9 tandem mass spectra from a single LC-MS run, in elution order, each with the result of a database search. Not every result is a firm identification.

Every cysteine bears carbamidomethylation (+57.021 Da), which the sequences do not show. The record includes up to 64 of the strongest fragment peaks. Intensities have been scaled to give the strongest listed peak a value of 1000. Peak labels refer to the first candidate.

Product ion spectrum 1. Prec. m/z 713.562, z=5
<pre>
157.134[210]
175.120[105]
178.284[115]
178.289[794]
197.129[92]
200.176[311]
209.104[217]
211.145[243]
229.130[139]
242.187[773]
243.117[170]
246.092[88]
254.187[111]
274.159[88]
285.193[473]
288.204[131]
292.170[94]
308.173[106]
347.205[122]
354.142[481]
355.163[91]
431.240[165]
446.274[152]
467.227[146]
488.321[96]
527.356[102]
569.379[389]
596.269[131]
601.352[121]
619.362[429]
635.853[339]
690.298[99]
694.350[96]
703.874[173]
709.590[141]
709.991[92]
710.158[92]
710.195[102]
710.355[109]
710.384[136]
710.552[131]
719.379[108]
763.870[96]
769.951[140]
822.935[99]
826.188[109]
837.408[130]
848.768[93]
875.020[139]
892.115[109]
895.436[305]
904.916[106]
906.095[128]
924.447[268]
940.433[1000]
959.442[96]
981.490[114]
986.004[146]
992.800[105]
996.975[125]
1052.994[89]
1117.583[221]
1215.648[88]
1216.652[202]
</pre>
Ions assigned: none made
Top candidate: no reliable match
Measured neutral mass: 3562.774 Da

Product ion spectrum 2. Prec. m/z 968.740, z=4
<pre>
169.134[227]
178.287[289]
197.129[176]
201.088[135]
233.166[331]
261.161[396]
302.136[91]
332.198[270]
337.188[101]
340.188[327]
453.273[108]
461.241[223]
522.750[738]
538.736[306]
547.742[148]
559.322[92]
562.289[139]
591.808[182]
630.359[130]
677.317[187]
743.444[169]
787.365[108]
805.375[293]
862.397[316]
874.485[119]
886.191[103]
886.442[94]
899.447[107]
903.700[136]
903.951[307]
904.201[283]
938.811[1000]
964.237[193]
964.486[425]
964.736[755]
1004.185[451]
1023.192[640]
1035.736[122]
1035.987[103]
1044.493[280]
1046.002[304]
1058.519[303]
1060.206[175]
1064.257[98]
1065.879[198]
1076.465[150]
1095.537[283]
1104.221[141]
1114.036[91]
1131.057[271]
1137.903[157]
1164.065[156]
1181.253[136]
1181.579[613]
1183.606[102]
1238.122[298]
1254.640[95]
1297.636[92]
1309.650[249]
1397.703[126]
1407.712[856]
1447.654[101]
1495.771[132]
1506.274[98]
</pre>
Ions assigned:
ion	m/z
y5	559.322
y6 +A	630.359
y7 +L	743.444
y8 +M	874.485
y11++ +GNH	591.808
y12 +D	1297.636
y14 +VV	1495.771
y19++	1046.002
y20++ +V	1095.537
y21++ +A	1131.057
y22++ +T	1181.579
y23++ +I	1238.122
y24++ +E(me)	1309.650
y26++ +PV	1407.712
y26+++	938.811
y28+++ +PV	1004.185
y29+++ +G	1023.192
y30+++ +Q	1065.879
y31+++ +D	1104.221
y32+++ +T	1137.903
y34++++ +AE	903.700
b2 +FL	261.161
b3 +A	332.198
b4 +E	461.241
b5 +T	562.289
b6 +D	677.317
b7 +Q	805.375
b8 +G	862.397
b10 +PV	1058.519
b12 +PV	1254.640
b13 +E(me)	1397.703
b7-H2O	787.365
a2	233.166
precursor-H2O++++	964.237
precursor-NH3++++	964.486
internal PV-CO	169.134
internal PV	197.129
internal AE	201.088
internal AET	302.136
internal PVE(me)	340.188
internal PVE(me)I	453.273
y34++++ isotope	903.951
y34++++ 2nd isotope	904.201
precursor-NH3++++ isotope	964.736
Top candidate: FLAETDQGPVPVE(me)ITAVEDDHVVVDGNHMLAGQNLK
Certainty: 90%
PTMs: methylation on E13; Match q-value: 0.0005; Measured neutral mass: 3870.931 Da

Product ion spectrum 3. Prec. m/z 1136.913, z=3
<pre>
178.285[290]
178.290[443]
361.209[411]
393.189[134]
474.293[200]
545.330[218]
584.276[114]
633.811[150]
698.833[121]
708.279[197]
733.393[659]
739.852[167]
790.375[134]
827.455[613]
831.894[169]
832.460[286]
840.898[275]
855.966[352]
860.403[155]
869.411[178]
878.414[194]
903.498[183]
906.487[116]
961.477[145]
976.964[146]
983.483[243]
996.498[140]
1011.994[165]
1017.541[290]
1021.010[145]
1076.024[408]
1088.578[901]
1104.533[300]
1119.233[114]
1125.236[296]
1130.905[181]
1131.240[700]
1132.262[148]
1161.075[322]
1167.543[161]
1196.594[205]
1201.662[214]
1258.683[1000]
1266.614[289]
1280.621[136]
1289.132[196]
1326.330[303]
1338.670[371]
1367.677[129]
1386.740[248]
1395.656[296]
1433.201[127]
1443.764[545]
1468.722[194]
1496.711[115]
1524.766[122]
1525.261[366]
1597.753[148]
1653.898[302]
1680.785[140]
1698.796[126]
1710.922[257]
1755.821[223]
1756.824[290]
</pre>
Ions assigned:
ion	m/z
y3 +AE(me)K	361.209
y4 +I	474.293
y5 +A	545.330
y7 +GM	733.393
y8 +V	832.460
y9 +A	903.498
y10 +N	1017.541
y11 +A	1088.578
y12 +I	1201.662
y13 +G	1258.683
y14 +Q	1386.740
y15 +G	1443.764
y17 +PL	1653.898
y17++	827.455
y18 +G	1710.922
y18++	855.966
y19++ +T	906.487
b4	393.189
b12	1167.543
b12++	584.276
b13 +V	1266.614
b13++	633.811
b14 +E	1395.656
b15 +T	1496.711
b16 +T	1597.753
b17 +T	1698.796
b18 +G	1755.821
b18++	878.414
b20++ +PL	983.483
b21++ +G	1011.994
b22++ +Q	1076.024
b23++ +G	1104.533
b24++ +I	1161.075
b25++ +A	1196.594
b27++ +NA	1289.132
b28++ +V	1338.670
b32++	1524.766
b15-H2O++	739.852
b16-H2O++	790.375
b17-H2O	1680.785
b17-H2O++	840.898
b18-H2O++	869.411
b27-NH3++	1280.621
precursor-H2O+++	1130.905
precursor-NH3+++	1131.240
b32++ isotope	1525.261
b18 isotope	1756.824
Top candidate: TPGHPEVGYTAGVETTTGPLGQGIANAVGMAIAE(me)K
Certainty: 85%
Other contenders: another sequence or form [15%]
PTMs: methylation on E34; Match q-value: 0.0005; Measured neutral mass: 3407.717 Da

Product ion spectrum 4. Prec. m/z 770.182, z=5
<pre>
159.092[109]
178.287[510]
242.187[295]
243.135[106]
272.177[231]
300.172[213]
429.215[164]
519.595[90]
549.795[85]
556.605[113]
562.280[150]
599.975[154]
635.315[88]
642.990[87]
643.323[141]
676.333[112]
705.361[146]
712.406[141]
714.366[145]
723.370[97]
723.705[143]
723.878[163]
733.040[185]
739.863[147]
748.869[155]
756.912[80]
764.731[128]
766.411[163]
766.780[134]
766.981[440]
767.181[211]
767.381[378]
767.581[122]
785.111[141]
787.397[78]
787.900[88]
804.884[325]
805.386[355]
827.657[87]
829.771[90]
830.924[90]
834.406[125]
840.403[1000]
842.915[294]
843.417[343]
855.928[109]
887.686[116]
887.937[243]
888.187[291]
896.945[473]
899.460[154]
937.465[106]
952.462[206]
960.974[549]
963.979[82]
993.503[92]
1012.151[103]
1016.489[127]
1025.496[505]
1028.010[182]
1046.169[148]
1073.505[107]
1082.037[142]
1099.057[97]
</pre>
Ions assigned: none made
Top candidate: no reliable match
Measured neutral mass: 3845.874 Da

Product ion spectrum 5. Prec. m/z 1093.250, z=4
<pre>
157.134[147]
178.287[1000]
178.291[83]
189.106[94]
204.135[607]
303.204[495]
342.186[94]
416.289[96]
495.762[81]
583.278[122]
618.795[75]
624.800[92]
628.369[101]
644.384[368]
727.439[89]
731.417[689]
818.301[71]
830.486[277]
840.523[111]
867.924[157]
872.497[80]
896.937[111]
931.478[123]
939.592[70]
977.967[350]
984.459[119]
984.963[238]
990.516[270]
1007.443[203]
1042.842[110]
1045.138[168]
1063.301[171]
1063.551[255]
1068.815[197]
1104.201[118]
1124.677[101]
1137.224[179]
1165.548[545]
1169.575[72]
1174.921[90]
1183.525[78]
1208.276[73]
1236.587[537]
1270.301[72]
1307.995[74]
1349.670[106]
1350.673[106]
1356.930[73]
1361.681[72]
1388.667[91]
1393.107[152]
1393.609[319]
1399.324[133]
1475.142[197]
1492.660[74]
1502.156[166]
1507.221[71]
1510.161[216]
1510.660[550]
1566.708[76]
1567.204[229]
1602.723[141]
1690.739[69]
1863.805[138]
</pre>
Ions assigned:
ion	m/z
y2 +GK	204.135
y3 +V	303.204
y4 +I	416.289
y6 +PM	644.384
y7 +S	731.417
y8 +V	830.486
y9 +C	990.516
y9++	495.762
b9	931.478
b32++	1863.805
internal PMI	342.186
Top candidate: VSIDTSSLQYENDDLM(ox)R(cit)PDFNNDDYAIACCVSPMIVGK
Certainty: 20%
Other contenders: VSIDTSSLQYEN(deam)DDLMRPDFNNDDYAIACCVSPM(ox)IVGK [5%]; VSIDTSSLQYENDDLMRPDFN(deam)NDDYAIACCVSPM(ox)IVGK [5%]; VSIDTSSLQYENDDLMRPDFNN(deam)DDYAIACCVSPM(ox)IVGK [5%]; another sequence or form [65%]
Measured neutral mass: 4368.971 Da

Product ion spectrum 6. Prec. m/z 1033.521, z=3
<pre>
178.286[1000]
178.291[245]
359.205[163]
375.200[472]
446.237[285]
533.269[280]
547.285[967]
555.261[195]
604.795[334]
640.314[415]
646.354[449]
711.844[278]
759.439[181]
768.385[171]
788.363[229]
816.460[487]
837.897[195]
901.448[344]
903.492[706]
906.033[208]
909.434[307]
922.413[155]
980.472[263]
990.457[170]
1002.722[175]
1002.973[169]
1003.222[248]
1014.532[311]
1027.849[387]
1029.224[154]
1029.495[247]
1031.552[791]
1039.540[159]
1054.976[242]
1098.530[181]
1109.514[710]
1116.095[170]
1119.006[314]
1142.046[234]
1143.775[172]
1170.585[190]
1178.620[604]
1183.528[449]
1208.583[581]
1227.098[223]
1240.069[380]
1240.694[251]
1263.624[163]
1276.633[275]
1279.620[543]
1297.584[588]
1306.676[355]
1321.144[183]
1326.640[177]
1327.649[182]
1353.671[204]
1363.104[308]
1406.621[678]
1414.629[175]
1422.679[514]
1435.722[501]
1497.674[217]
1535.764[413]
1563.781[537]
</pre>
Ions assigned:
ion	m/z
y3 +GE(me)R	375.200
y4 +A	446.237
y5 +T	547.285
y6 +V	646.354
y7 +L	759.439
y8 +G	816.460
y9 +S	903.492
y10 +Q	1031.552
y11 +F	1178.620
y12 +Q	1306.676
y13 +E	1435.722
y14 +Q	1563.781
b8	909.434
b9 +A	980.472
b10 +E	1109.514
b10++	555.261
b11 +V	1208.583
b11++	604.795
b12 +A	1279.620
b12++	640.314
b13 +E(me)	1422.679
b13++	711.844
b14 +I	1535.764
b14++	768.385
b19++	1098.530
b20++ +S	1142.046
b22++ +GL	1227.098
b23++ +V	1276.633
y10-NH3	1014.532
b25-H2O++	1353.671
precursor-NH3+++	1027.849
Top candidate: HEIISEAEAEVAE(me)IQEQFQSGLVTAGE(me)R
Certainty: 85%
Other contenders: another sequence or form [15%]
PTMs: methylation on E13 and methylation on E27; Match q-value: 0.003; Measured neutral mass: 3097.541 Da

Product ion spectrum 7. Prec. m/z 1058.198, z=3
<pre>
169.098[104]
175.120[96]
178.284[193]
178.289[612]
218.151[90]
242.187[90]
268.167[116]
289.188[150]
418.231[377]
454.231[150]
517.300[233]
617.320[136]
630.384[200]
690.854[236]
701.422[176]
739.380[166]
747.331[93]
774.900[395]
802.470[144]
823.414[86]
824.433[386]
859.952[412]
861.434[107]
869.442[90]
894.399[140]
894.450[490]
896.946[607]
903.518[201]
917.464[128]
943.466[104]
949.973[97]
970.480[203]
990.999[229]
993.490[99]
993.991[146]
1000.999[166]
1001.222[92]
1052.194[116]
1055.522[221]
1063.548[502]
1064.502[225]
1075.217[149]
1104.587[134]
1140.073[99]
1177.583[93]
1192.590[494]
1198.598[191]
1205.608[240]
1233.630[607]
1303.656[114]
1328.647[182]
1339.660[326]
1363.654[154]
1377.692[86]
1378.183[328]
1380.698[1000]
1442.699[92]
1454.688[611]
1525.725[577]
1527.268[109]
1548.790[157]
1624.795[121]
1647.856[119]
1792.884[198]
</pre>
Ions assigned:
ion	m/z
y2 +AK	218.151
y3 +A	289.188
y4 +E	418.231
y5 +V	517.300
y6 +L	630.384
y7 +A	701.422
y8 +T	802.470
y9 +T	903.518
y10 +C	1063.548
y11 +E	1192.590
y12 +F	1339.660
y13 +D	1454.688
y14 +A	1525.725
y15 +V	1624.795
y17 +PA	1792.884
y17++	896.946
y18++ +F	970.480
y21++ +PLE	1140.073
b8	823.414
b9 +A	894.450
b11 +PL	1104.587
b12 +E	1233.630
b12++	617.320
b13 +F	1380.698
b13++	690.854
b14++ +P	739.380
b15 +A	1548.790
b15++	774.900
b16 +V	1647.856
b16++	824.433
b17++ +A	859.952
b18++ +D	917.464
b19++ +F	990.999
b20++ +E	1055.522
b25++	1328.647
b26++ +V	1378.183
b27++ +E	1442.699
precursor-H2O+++	1052.194
internal AP	169.098
internal PAV	268.167
internal PAVAD	454.231
Top candidate: LD(-h2o)GASLHFAPLEFPAVADFECTTALVEAAK
Certainty: 50%
Other contenders: LDGAS(-h2o)LHFAPLEFPAVADFECTTALVEAAK [35%]; another sequence or form [15%]
Measured neutral mass: 3171.572 Da

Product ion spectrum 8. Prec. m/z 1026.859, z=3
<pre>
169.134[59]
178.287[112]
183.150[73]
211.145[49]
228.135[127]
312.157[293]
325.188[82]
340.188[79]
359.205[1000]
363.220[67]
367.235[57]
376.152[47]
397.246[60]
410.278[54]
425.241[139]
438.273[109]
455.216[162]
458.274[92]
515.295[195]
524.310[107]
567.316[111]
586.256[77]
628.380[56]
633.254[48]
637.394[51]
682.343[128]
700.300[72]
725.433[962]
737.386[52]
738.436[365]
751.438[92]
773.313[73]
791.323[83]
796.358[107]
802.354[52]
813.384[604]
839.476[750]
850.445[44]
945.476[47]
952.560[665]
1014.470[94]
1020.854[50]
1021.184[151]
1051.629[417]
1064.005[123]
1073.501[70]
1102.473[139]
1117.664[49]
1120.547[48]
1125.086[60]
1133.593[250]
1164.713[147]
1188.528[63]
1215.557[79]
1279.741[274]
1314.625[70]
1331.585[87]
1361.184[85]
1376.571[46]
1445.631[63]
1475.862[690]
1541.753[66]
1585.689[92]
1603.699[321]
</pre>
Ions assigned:
ion	m/z
y3 +PSR	359.205
y4 +V	458.274
y5 +G	515.295
y6 +L	628.380
y7 +P	725.433
y7++	363.220
y8 +N	839.476
y9 +L	952.560
y10 +V	1051.629
y11 +I	1164.713
y12 +D	1279.741
y14 +PV	1475.862
y14++	738.436
y21++	1133.593
b2 +IN	228.135
b3 +P	325.188
b4 +I	438.273
b5 +E	567.316
b6 +D	682.343
b7 +M	813.384
b9 +PY	1073.501
b10 +D	1188.528
b11 +E(me)	1331.585
b12 +N	1445.631
b14 +GT	1603.699
y21-NH3++	1125.086
b7-NH3	796.358
b14-H2O	1585.689
a4	410.278
precursor-H2O+++	1020.854
precursor-NH3+++	1021.184
internal PI-CO	183.150
internal PI	211.145
internal PVD	312.157
internal PIE	340.188
internal PLGV	367.235
internal PYD	376.152
internal PVDI	425.241
internal PIED	455.216
internal PVDIV	524.310
internal PIEDM	586.256
internal PYDE(me)N	633.254
internal PVDIVL	637.394
Top candidate: INPIEDMPYDE(me)NGTPVDIVLNPLGVPSR
Certainty: 85%
Other contenders: another sequence or form [15%]
PTMs: methylation on E11; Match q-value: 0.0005; Measured neutral mass: 3077.555 Da

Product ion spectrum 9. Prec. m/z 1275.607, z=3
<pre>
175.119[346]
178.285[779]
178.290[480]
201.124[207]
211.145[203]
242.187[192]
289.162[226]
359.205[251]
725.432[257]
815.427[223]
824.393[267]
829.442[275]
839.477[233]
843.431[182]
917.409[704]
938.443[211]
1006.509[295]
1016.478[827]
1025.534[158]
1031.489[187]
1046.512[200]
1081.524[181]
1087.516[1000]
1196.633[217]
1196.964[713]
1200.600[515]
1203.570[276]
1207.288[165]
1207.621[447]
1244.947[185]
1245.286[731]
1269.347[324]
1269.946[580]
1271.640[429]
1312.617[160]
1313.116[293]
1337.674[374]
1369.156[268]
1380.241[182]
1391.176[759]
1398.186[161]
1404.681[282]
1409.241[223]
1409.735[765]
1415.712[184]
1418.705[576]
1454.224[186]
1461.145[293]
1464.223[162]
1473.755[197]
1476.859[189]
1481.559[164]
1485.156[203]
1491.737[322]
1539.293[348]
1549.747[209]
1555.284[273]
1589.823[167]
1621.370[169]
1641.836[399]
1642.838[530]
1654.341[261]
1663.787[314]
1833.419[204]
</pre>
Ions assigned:
ion	m/z
y1 +R	175.119
y3 +GG	289.162
y9	917.409
y10 +V	1016.478
y11 +A	1087.516
y12 +L	1200.600
y13 +A	1271.640
y14 +F	1418.705
y15 +M	1549.747
y16 +N	1663.787
b15++	824.393
b17++ +ID	938.443
b18++ +W	1031.489
b21++ +VNM	1203.570
b23++ +FA	1312.617
b24++ +L	1369.156
b25++ +A	1404.681
b26++ +V	1454.224
b23++ isotope	1313.116
Top candidate: MLVSSDKLSNDPM(ox)NVIDWVNMFALAVNEENAAGGR selected as M+1
Certainty: 60%
Other contenders: M(ox)LVSSDKLSNDPMNVIDWVNMFALAVNEENAAGGR selected as M+1 [30%]
Measured neutral mass: 3823.799 Da (M+1 peak)

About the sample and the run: Sample species: Escherichia coli. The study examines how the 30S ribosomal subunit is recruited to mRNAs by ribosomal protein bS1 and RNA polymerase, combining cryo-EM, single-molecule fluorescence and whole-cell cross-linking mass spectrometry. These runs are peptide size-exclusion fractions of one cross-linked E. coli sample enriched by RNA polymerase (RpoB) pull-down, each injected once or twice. The sample: fraction: peptide SEC fraction 5. Proteins were proteolysed with trypsin. These are HCD spectra acquired on Orbitrap Fusion Lumos.